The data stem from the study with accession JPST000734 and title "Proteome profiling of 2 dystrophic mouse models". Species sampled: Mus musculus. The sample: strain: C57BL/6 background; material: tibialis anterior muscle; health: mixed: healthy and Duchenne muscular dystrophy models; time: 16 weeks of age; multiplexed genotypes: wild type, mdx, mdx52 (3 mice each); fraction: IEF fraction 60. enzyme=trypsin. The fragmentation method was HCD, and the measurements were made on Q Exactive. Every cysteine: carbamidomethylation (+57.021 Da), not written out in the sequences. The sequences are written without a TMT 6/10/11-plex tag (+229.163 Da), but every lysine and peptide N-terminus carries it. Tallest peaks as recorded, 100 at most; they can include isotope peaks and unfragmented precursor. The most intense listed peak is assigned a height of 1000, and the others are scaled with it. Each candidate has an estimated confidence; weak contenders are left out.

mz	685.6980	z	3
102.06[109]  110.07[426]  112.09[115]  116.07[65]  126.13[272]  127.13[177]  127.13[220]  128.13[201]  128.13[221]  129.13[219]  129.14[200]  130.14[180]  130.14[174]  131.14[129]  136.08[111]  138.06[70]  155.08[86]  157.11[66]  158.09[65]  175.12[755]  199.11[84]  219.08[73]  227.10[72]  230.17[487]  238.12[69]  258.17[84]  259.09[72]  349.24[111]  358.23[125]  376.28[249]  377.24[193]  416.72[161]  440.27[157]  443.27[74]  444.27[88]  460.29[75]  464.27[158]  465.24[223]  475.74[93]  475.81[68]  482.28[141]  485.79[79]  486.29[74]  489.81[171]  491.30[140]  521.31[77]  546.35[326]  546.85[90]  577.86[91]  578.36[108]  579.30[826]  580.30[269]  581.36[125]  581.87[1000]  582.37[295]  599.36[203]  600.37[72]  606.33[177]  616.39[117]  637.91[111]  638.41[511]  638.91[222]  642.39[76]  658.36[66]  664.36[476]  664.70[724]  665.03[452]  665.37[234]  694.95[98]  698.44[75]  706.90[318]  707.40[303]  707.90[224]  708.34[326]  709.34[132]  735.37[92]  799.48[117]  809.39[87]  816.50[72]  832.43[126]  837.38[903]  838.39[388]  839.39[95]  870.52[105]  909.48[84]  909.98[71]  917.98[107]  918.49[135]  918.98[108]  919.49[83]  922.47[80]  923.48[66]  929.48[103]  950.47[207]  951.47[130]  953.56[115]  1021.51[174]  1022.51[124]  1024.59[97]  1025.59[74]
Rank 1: FSN(deam)EEIAM(ox)ATVTALRR (very high)
Mods: deamidation on N3 and oxidation on M8; Elemental formula: C85[13C]4H148N23[15N]O29S; Calculated monoisotopic mass: 2054.0669 Da; Intensity explained: 56%; Bond coverage: 13 of 15; Order not shown by the fragments: A13-R15
Assignments: 175.12 -> y1+; 258.17 -> y4++; 616.39 -> y5+; 358.23 -> y6++; 816.50 -> y7+; 444.27 -> y8++; 377.24 -> b1+; 464.27 -> b2+; 579.30 -> b3+; 708.34 -> b4+; 837.38 -> b5+; 950.47 -> b6+; 1021.51 -> b7+; 157.11 -> y1-H2O+; 158.09 -> y1-NH3+; 599.36 -> y5-NH3+; 799.48 -> y7-NH3+; 870.52 -> y8-NH3+; 349.24 -> a1+; 809.39 -> a5+; 922.47 -> a6+; 664.36 -> p-CH4SO+++; 102.06 -> imm E; 112.09 -> imm R-NH3; 230.17 -> cleaved tag; 126.13 -> tag reporter; 127.13 -> tag reporter; 127.13 -> tag reporter; 128.13 -> tag reporter; 128.13 -> tag reporter; 129.13 -> tag reporter; 129.14 -> tag reporter; 130.14 -> tag reporter; 130.14 -> tag reporter; 131.14 -> tag reporter; 580.30 -> b3+ M+1; 600.37 -> y5-NH3+ M+1; 664.70 -> p-CH4SO+++ M+1; 665.03 -> p-CH4SO+++ M+2; 665.37 -> p-CH4SO+++ M+3; 709.34 -> b4+ M+1; 838.39 -> b5+ M+1; 839.39 -> b5+ M+2; 923.48 -> a6+ M+1; 951.47 -> b6+ M+1; 1022.51 -> b7+ M+1